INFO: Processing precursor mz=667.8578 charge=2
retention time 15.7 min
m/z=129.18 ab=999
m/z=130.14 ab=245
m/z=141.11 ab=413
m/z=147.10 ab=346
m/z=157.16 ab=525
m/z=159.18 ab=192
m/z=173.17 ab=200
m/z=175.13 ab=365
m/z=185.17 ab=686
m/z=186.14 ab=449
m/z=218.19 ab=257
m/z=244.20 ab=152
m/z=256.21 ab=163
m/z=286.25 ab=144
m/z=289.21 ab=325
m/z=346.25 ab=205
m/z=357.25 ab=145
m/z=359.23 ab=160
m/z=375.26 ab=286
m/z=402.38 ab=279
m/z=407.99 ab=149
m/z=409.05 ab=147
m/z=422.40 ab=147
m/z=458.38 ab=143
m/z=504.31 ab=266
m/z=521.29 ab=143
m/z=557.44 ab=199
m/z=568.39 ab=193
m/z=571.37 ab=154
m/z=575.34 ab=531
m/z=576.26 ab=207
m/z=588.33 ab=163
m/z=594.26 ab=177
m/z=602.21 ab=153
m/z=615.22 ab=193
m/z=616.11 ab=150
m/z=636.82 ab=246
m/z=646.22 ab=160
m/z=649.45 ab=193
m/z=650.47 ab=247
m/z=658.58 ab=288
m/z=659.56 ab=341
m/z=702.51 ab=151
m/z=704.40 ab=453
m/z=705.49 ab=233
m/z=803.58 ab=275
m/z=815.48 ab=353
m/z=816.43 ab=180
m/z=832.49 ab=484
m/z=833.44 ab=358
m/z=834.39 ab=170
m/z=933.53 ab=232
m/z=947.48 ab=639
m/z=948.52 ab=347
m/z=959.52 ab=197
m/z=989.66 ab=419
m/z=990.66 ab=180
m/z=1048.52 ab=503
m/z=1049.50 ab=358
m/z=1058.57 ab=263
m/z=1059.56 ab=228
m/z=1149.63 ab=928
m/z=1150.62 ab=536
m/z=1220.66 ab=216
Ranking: {"[Carbamidomethyl]-KC[Carbamidomethyl]SVTNSVIAAK": "65%", "K[Carbamidomethyl]C[Carbamidomethyl]SVTNSVIAAK": "25%"}
Source protein: 40S ribosomal protein S21 (A0A913WTC3)
Observed mass: 1333.701 Da
Ion assignments, taking the likeliest candidate: 129.18 [y1-H2O], 147.10 [y1], 218.19 [y2], 289.21 [y3], 346.25 [b2], 402.38 [y4], 504.31 [a4], 571.37 [y6-NH3], 575.34 [y11++], 588.33 [y6], 615.22 [b5-H2O], 702.51 [y7], 803.58 [y8], 933.53 [b8], 989.66 [y10], 990.66 [y10 iso1], 1149.63 [y11], 1150.62 [y11 iso1]

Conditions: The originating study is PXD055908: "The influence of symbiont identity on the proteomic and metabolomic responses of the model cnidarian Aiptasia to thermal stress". The sample was prepared from Exaiptasia diaphana. Conditions of this sample: material: host tissue fraction (symbionts removed). Protein cleavage by trypsin. Acquired on Orbitrap Fusion Lumos with HCD. Fragments were measured at unit resolution, so match them within 0.5 m/z.